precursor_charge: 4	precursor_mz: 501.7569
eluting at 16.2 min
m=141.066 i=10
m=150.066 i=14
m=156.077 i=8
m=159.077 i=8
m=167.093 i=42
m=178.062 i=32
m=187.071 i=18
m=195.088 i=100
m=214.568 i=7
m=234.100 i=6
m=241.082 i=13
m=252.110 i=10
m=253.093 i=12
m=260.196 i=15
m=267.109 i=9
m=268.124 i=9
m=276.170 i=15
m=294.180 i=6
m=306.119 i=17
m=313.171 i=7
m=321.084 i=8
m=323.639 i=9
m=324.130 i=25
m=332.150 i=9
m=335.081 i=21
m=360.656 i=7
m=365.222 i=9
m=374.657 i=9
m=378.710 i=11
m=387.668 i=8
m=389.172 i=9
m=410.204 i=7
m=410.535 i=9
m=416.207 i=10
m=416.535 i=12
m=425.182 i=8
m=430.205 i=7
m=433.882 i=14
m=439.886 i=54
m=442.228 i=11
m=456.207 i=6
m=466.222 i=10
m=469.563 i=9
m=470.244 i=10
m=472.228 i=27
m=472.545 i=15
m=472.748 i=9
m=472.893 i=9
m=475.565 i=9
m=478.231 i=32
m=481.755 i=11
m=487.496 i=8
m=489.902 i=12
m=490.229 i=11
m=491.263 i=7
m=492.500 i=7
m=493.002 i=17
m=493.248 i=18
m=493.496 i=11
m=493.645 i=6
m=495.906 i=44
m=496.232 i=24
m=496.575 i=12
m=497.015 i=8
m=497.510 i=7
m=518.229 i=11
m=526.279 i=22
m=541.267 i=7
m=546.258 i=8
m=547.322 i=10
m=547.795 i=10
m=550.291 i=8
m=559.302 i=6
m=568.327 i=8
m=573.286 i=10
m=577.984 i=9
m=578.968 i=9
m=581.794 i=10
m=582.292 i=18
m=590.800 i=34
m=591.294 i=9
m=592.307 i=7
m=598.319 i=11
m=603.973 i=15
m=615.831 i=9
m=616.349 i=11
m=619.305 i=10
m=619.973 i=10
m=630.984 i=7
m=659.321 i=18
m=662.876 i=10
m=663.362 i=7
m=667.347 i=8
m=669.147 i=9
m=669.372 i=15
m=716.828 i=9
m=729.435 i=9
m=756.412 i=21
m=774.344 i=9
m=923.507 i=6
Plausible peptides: {"GHGHEQQHGLGHGHKFKL": "firm"}
PTMs: none | Calculated monoisotopic mass: 2002.9987 Da | Error: -0.1 ppm | Explained intensity: 28% | Backbone bonds with an ion: 11 of 17 | Source protein: Kininogen-1 (KNG1, P01042) | Position in protein: 462-479 | Observed mass: 2002.998 Da | Order not shown by the fragments: G9-L10, G11-H12, G13-F16, K17-L18
Fragment matches: 195.088 (b2), 167.093 (a2), 324.130 (int GHE), 582.292 (b16+++), 306.119 (int GHE-H2O), 260.196 (y2), 603.973 (y16+++), 518.229 (b5), 547.322 (y10++), 252.110 (b3), 332.150 (int HGH), 774.344 (b7), 615.831 (y11++), 389.172 (b4), 323.639 (b6++), 729.435 (y6), 365.222 (y6++), 487.496 (y17++++), 387.668 (b7++), 497.510 (precursor-NH3++++), 541.267 (b10++), 456.207 (b8++), 923.507 (y8), 234.100 (b3-H2O)

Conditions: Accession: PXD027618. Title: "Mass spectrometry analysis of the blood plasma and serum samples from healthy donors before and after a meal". Derived from Homo sapiens. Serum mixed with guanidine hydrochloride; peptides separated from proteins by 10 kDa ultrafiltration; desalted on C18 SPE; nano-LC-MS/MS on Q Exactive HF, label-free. Sample conditions: material: blood serum; clinical group: healthy; extract: endogenous peptides (below 10 kDa ultrafiltrate, C18 desalted). These peptides were analyzed without prior protease digestion. The mass spectrometer was Q Exactive HF.